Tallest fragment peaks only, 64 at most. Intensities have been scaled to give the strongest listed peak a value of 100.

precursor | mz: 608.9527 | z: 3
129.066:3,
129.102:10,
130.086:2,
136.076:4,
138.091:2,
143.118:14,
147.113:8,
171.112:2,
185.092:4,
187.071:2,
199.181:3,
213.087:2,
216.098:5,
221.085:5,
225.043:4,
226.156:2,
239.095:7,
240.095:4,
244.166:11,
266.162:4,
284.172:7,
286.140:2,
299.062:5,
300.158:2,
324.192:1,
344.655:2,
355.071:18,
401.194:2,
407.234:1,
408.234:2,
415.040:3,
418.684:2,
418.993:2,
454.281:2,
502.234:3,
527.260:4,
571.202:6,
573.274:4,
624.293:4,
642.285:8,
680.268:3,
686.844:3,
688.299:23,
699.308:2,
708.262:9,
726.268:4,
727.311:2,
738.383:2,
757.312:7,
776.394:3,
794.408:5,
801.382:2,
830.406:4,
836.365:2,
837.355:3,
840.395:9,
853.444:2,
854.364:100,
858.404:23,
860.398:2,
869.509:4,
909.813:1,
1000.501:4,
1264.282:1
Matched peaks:
y_1-H2O 129.102
y_1-NH3 130.086
int(LG-CO) 143.118
y_1 147.113
int(LG) 171.112
int(PD-CO) 185.092
int(AD) 187.071
int(PD) 213.087
a_3 226.156
y_2-H2O 266.162
y_2 284.172
int(DLG) 286.140
int(ADL) 300.158
y_7-H2O²⁺ 418.684
b_5 502.234
y_4 527.260
int(PDDNE) 571.202
b_6 573.274
y_5 642.285
b_7 688.299
int(PDDNEH) 708.262
y_13-NH3²⁺ 727.311
y_6 757.312
b_9-CH4SO 794.408
b_8 801.382
a_9 830.406
b_9-H2O 840.395
y_7 854.364
b_9 858.404
Proposed peptides:
* PGVTM[+15.9949]ADLGIPDDNEHK (75%)
* P[+15.9949]GVTMADLGIPDDNEHK (20%)

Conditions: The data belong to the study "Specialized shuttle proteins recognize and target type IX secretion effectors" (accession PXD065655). Species: Flavobacterium johnsoniae. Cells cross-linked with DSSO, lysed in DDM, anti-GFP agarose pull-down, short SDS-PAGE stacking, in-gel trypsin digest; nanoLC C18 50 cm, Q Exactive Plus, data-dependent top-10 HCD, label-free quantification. Experimental condition: strain: CJ1827 (streptomycin-resistant derivative of ATCC 17061); material: cell lysate; medium: Casitone Yeast Extract (CYE); extract: anti-GFP co-immunoprecipitation after DSSO cross-linking. The protease used was trypsin. Note that the instrument was Q Exactive Plus. Processing: isotope clusters collapsed and converted to charge 1; other peaks left as measured.